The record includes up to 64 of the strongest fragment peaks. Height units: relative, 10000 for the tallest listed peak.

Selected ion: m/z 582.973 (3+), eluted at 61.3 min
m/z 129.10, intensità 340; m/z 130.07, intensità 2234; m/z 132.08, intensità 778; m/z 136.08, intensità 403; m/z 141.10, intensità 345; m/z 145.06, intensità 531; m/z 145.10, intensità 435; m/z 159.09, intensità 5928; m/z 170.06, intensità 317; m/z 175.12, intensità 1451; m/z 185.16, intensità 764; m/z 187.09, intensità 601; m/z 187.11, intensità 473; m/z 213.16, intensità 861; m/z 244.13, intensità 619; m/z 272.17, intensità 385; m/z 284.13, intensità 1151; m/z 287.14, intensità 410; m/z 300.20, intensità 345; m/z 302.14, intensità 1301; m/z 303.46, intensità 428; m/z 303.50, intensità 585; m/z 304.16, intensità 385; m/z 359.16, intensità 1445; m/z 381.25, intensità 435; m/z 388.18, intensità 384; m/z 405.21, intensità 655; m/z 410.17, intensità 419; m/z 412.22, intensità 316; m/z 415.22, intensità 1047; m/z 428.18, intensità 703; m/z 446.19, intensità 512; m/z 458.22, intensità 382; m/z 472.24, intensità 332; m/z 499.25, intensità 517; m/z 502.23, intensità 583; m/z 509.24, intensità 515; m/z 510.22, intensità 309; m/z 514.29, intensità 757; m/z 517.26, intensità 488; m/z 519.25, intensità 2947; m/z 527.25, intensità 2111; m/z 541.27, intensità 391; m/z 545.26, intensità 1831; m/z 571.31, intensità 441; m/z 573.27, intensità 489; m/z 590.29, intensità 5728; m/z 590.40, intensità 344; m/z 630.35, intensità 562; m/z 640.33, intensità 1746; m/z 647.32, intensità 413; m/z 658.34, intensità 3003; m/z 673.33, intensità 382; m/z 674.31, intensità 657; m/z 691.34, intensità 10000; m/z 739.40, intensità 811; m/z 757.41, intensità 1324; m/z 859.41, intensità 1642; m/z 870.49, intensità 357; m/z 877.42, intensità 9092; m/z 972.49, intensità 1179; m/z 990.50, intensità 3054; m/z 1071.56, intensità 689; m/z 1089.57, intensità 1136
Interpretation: SGVDSVIVLWTANTER (0.99)
Modified residues: none | Elemental formula: C76H123N21O26 | Theoretical neutral mass: 1745.8948 Da | Explained intensity: 84% | Cleavages seen: 14 of 15 | Source protein: Inositol-3-phosphate synthase (Inos, O97477) | Location: 221-236 | Organism: Drosophila melanogaster | Measured neutral mass: 1745.897 Da | Residues the ladder does not order: S1-G2
Interpreted peaks: y6 at 691.34; y7 at 877.42; imm W at 159.09; y5 at 590.29; y8 at 990.50; b7 at 658.34; y4 at 519.25; b6-H2O at 527.25; b6 at 545.26; b7-H2O at 640.33; y7-H2O at 859.41; y1 at 175.12; b4 at 359.16; b8 at 757.41; VDS internal at 302.14; y8-H2O at 972.49; VDS-H2O internal at 284.13; y9 at 1089.57; DSVI internal at 415.22; VI internal at 213.16; b8-H2O at 739.40; VI-CO internal at 185.16; b5-H2O at 428.18; y9-H2O at 1071.56; y6-NH3 at 674.31; y3 at 405.21; b3 at 244.13; y4-NH3 at 502.23; a7 at 630.35; b2 at 145.06; b5 at 446.19; y5-NH3 at 573.27; a6 at 517.26; SV internal at 187.11; y2-NH3 at 287.14; y2 at 304.16; y3-NH3 at 388.18; y6-H2O at 673.33; b9 at 870.49

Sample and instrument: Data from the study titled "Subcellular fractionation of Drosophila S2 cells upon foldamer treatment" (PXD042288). Sample from Drosophila melanogaster. The sample: material: cultured cells; medium: Schneider's Drosophila medium; time: 48 h. Digestion was done with trypsin. Fragmentation by HCD; spectra measured on Q Exactive HF.